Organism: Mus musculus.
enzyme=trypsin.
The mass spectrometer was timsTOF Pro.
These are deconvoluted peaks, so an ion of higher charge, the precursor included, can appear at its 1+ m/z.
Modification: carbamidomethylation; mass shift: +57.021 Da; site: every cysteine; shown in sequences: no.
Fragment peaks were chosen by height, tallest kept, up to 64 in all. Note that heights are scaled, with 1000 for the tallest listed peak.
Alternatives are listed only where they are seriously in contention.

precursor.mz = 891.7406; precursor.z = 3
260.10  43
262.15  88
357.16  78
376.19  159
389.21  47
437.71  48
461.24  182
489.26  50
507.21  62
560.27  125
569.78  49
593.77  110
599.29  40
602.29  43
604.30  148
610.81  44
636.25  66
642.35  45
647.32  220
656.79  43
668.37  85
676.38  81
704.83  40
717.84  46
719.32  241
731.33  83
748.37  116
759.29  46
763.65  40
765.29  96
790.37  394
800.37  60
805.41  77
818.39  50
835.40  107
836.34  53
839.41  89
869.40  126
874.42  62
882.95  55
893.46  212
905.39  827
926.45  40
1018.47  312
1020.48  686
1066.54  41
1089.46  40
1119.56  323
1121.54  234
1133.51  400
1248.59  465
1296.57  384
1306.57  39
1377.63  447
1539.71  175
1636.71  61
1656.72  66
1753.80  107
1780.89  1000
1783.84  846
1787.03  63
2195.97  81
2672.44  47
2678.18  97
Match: M(+15.99)K(+86.04)VWTSGQVEEYDLDADDINSR
Confidence: 75%
Also possible: anything else (prob. 25%)
Interpreted peaks:
y2	262.15
y3	376.19
y5	604.30
y6	719.32
y7	790.37
y8	905.39
y9	1018.47
y10	1133.51
y11	1296.57
b3	461.24
b4	647.32
b5	748.37
b6	835.40
b8	1020.48
b9	1119.56
b9^2	560.27
b10	1248.59
b11	1377.63
y14-NH3	1636.71
b5-NH3	731.33
b7-H2O	874.42
b7-H2O^2	437.71
internal YDLD	507.21